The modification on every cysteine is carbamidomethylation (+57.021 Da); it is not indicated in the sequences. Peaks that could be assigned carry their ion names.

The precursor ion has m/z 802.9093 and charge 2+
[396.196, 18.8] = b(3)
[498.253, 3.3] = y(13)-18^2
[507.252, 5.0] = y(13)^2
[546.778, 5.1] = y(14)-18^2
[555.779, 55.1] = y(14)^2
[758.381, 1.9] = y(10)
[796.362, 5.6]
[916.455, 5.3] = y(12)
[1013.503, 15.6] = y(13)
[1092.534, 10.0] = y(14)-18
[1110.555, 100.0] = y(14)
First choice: TFFVPPGTGGGGGGTPAK
Certainty: 90%
Mass error: +2.9 ppm | Share of listed intensity explained: 98% | Cleavages seen: 5 of 17 | Observed mass: 1603.804 Da | Peptide ends: one end was not made by the enzyme

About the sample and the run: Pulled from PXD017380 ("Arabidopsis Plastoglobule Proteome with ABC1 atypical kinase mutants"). Biological source: Arabidopsis thaliana. Conditions of this sample: strain: Col-0; time: 2.5 weeks growth; medium: soil, 16 hour photoperiod. Proteins were subjected to digestion with trypsin. The peptides were measured on Q Exactive.